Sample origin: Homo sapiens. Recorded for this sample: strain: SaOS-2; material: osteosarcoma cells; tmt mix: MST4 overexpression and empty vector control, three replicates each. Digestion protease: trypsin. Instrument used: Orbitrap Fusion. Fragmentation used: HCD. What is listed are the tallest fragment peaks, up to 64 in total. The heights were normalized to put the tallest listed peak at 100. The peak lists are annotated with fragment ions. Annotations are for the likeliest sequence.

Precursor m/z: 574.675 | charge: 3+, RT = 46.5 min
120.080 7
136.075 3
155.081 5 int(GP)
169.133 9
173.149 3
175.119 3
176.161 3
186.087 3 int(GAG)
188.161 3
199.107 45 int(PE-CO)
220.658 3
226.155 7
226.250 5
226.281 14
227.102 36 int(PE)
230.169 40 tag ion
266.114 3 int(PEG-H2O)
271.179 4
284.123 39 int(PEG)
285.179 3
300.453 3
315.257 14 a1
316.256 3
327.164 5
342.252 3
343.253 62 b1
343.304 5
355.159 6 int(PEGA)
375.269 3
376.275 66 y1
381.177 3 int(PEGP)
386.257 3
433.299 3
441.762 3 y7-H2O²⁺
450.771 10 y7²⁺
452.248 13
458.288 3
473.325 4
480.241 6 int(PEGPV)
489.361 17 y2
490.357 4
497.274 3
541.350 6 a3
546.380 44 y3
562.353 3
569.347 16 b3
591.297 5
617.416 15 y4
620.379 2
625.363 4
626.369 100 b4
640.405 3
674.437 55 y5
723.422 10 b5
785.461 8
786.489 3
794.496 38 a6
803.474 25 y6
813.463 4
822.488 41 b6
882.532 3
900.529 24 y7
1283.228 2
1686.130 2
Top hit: (+229.16)-LPEGPVPEGAGLK(+229.16)
Match confidence: 99%
PTMs: a TMT 6/10/11-plex tag on the N-terminus and a TMT 6/10/11-plex tag on K13
Molecular formula: C73[13C]8H134N16[15N]2O22
Monoisotopic mass: 1721.0129 Da
Matched intensity: 82%
Bond coverage: 11 of 12
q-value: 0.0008
Source protein: Protein AHNAK2 (AHNAK2, Q8IVF2)
Precursor neutral mass: 1721.003 Da